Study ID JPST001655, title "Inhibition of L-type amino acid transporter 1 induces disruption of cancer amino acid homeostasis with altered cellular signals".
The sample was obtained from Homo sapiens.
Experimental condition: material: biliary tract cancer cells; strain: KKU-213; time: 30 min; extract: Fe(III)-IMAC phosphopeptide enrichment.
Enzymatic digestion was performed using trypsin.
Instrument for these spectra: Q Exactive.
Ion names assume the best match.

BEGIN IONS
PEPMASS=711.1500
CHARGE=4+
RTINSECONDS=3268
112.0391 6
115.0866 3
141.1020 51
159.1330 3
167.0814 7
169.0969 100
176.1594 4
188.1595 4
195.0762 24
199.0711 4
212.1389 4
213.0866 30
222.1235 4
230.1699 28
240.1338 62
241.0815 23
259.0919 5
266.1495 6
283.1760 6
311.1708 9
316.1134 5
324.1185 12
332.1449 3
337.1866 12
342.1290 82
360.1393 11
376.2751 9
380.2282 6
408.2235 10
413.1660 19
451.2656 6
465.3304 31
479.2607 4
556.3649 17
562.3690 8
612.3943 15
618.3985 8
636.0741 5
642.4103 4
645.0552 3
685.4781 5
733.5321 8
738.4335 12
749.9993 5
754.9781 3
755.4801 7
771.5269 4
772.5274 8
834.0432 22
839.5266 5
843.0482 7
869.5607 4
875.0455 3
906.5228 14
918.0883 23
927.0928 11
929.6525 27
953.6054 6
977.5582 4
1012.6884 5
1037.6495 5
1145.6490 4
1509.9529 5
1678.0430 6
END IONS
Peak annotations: 376.2751 (y1); 733.5321 (y2); 929.6525 (y4); 465.3304 (y4++); 645.0552 (y11+++); 259.0919 (b2); 360.1393 (b3); 1012.6884 (y5-H3PO4); 685.4781 (y6-H3PO4++); 749.9993 (y7-H3PO4++); 834.0432 (y9-H3PO4++); 869.5607 (y10-H3PO4++); 918.0883 (y11-H3PO4++); 953.6054 (y12-H3PO4++); 1037.6495 (y14-H3PO4++); 241.0815 (b2-H2O); 342.1290 (b3-H2O); 413.1660 (b4-H2O); 332.1449 (a3); 240.1338 (APA internal); 266.1495 (PAP internal); 311.1708 (APAA internal); 337.1866 (PAAP internal); 408.2235 (PAAPA internal); 479.2607 (PAAPAA internal); 230.1699 (intact tag)
Best candidate: (ac)-SETAPAAPAAPAPAEK(tmt)T(ph)PVK(tmt)K(tmt) [high]
Modifications: acetylation on the N-terminus, a TMT 6/10/11-plex tag on K16, phosphorylation on T17, a TMT 6/10/11-plex tag on K20 and a TMT 6/10/11-plex tag on K21
Formula: C116[13C]12H213N27[15N]3O39P
Calculated monoisotopic mass: 2840.5657 Da
Protein match: Histone H1.4 (H1-4, P10412)
Position in protein: 2-22
Species: Homo sapiens
Neutral mass: 2840.571 Da
Order not shown by the fragments: S1-E2, A4-A10, P11-T17, P18-V19